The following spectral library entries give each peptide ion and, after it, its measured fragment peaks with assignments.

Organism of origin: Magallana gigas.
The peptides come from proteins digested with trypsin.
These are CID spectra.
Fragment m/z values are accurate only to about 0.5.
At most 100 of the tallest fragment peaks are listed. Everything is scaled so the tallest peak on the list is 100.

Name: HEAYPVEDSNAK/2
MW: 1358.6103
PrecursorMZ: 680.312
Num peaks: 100
235.10 4
239.19 4 a2
249.14 8 b2-H2O
267.21 17 b2
320.23 13 b3-H2O
322.27 18
338.20 8 b3
414.31 6
416.24 6
419.33 12 y4
434.21 5
451.26 55
452.15 5
469.29 6
473.24 8 a4
474.29 6
501.16 31 b4
502.25 8 b4 iso1
533.27 5
534.25 9 y5
537.35 4
549.31 4
550.20 6
552.27 7
555.24 4
565.29 6
566.26 35
573.55 4
574.43 4
577.32 4
578.32 4
580.58 9
581.29 4
582.25 4
586.52 4
587.25 6
608.16 4
614.36 4
615.50 4
616.43 10
617.25 4
618.06 5
619.17 7
620.37 5
621.44 7
622.53 19
625.49 4
627.07 10
627.98 9
630.15 6
631.37 36
634.66 18
635.39 14
636.35 16
637.26 4
639.52 5
642.57 8
643.46 5
644.42 12
645.40 13
646.40 20
647.56 8
648.54 10
649.43 5
650.91 33
652.09 9
653.13 6
653.96 5
656.39 5
657.22 7
658.49 8
661.41 33
662.42 100
663.36 45
664.36 20
665.39 6
667.91 4
668.81 8
670.03 19
671.10 93 precursor-H2O++
671.85 43
773.41 8
787.72 7
812.59 5
826.27 5 b7
844.99 6
859.38 71 y8
860.42 22 y8 iso1
874.44 14
941.37 11 b8
942.40 5 b8 iso1
944.36 6
945.32 5
1022.47 25 y9
1023.44 11 y9 iso1
1093.49 48 y10
1094.50 22 y10 iso1
1125.41 4 b10-NH3
1222.52 11 y11
1223.49 6 y11 iso1
Confidence: 99%